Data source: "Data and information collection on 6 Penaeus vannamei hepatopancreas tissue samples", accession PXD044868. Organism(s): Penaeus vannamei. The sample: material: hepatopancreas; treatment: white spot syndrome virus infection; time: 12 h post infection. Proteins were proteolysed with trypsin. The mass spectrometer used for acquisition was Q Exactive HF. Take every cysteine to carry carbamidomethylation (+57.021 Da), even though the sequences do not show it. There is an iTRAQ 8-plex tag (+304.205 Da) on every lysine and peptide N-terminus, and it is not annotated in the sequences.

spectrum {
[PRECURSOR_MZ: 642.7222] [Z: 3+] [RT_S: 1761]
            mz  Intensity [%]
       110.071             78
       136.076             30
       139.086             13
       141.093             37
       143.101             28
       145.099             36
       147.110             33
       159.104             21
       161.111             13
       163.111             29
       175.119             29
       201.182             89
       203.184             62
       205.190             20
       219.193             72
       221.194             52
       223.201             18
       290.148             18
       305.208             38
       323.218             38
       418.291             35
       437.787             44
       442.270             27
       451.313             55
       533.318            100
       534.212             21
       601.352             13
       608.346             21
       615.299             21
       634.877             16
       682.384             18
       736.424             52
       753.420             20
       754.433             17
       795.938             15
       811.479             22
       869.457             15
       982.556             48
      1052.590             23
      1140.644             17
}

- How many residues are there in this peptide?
  A total of 8 residues.

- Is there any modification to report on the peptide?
  None to report.

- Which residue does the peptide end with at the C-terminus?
  K, lysine.

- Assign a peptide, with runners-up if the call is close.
  HKPEDLFK
Reliability: high, 95%

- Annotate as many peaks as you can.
  m/z 110.071: Imm-H
m/z 305.208: tag ion
m/z 437.787: b2^2
m/z 442.270: b1
m/z 451.313: y1
m/z 608.346: b5^2
m/z 1052.590: y6

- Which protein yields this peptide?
  Nuclear transcription factor Tfp1 (C7M84_004762, A0A3R7SV62), residues 149 to 156 (other genes whose proteins hold it: 1).

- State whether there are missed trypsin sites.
  None.

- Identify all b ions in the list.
  b1, b2 and b5.

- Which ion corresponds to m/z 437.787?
  The signal at m/z 437.787 is annotated b2^2: the first 2 residues (HK), charge 2+.